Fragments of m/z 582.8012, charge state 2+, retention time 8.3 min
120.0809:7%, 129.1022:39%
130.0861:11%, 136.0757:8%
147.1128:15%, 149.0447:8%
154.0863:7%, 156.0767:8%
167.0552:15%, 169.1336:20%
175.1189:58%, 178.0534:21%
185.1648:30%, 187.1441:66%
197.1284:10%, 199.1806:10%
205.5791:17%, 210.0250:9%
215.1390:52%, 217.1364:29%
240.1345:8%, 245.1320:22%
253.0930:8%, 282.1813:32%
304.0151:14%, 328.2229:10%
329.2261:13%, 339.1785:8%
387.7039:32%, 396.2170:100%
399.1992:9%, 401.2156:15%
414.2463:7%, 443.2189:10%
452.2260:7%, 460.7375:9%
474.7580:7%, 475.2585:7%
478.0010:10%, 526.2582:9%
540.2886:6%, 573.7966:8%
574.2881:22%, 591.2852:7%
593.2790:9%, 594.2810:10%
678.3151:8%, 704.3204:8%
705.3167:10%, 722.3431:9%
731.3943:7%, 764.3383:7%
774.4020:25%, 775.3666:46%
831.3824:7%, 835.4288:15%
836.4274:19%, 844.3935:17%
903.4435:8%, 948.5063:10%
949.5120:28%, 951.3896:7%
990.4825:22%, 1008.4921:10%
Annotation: y1 at 175.1189 | y3 at 401.2156 | y6^2 at 396.2170 | y7^2 at 460.7375 | y8^2 at 526.2582 | b2 at 245.1320 | b8 at 990.4825 | y4-17 at 540.2886 | y5-17^2 at 339.1785 | y6-17 at 774.4020 | y6-17^2 at 387.7039 | y7-17 at 903.4435 | y7-17^2 at 452.2260 | a2 at 217.1364 | prec-18^2 at 573.7966 | prec-17^2 at 574.2881
Suggested sequence: LMEPHRPER [0.98]
Modified residues: none | Elemental formula: C49H81N17O14S | Calculated monoisotopic mass: 1163.5870 Da | Mass error: +0.8 ppm | Intensity explained: 34% | Bond coverage: 5 of 8 | Protein match: Protein phosphatase 1F (PPM1F, P49593) | Residues: 288-296 | Taxon: Homo sapiens | Observed mass: 1163.588 Da

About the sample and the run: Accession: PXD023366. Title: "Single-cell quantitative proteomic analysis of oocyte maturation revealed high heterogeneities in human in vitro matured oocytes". Species sampled: Homo sapiens. Experimental condition: material: oocyte (single cell); time: metaphase II; treatment: in vitro maturation. Proteolysis was carried out with trypsin. Run on Q Exactive HF, fragmented with HCD.